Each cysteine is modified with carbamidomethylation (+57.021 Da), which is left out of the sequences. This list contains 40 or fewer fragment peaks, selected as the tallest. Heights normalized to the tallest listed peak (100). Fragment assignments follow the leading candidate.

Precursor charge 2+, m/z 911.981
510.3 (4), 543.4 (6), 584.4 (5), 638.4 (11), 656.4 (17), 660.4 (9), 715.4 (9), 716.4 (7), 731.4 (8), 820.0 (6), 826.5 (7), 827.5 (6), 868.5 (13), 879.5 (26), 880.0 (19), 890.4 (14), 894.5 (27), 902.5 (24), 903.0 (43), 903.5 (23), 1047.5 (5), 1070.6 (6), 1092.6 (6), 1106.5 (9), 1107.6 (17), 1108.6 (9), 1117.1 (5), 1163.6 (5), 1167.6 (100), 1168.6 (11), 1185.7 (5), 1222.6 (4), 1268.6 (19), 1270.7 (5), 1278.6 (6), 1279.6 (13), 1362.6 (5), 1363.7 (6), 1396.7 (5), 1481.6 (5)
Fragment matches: 660.4: y_6 | 731.4: y_7 | 1070.6: y_10 | 1167.6: y_11 | 584.4: y_11(2+) | 1268.6: y_12 | 1396.7: y_13 | 820.0: y_15(2+) | 656.4: b_6 | 1092.6: b_10 | 1163.6: b_11 | 826.5: y_8-H2O | 638.4: b_6-H2O | 903.0: prec-H2O(2+) | 1168.6: y_11+i
Likeliest peptide: LALEQTPPELAGDIAER
Conf.: 90%
Also possible: none in contention
Chemical formula: C79H131N21O28
Calculated mass: 1821.9472 Da
Intensity explained: 49%
From protein: Cell shape-determining protein MreB (mreB, A0A1E7YM53)
Measured neutral mass: 1821.947 Da

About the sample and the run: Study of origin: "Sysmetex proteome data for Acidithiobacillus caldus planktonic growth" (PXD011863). The sample derives from Acidithiobacillus caldus. Conditions of this sample: material: planktonic cells. Digestion enzyme: trypsin. Instrument of acquisition: LTQ Orbitrap Elite. MS2 resolution: low (0.5 m/z tolerance).